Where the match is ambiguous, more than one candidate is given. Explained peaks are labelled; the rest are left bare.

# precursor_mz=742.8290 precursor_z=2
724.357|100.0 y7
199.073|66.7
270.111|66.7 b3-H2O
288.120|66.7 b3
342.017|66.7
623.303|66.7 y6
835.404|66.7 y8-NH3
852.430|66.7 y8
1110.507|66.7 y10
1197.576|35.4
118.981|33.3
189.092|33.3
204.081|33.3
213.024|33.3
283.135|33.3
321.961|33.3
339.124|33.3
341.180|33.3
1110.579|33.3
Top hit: ADTSEEQTGNSFAK (0.90)
PTMs: none; Molecular formula: C60H93N17O27; Explained intensity: 52%; Backbone bonds with an ion: 5 of 13; Protein match: Sodium/potassium-transporting ATPase subunit alpha (ATP1A4, A0A344X2S4); Position in protein: 409-422; Taxon: Sus scrofa; Measured neutral mass: 1483.643 Da; Order taken from the database: A1-T3, G9-K14

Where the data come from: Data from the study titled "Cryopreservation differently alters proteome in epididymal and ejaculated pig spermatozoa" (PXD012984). The biological source of the sample is Sus scrofa domesticus. The proteins underwent trypsin digestion. Acquisition instrument: TripleTOF 5600.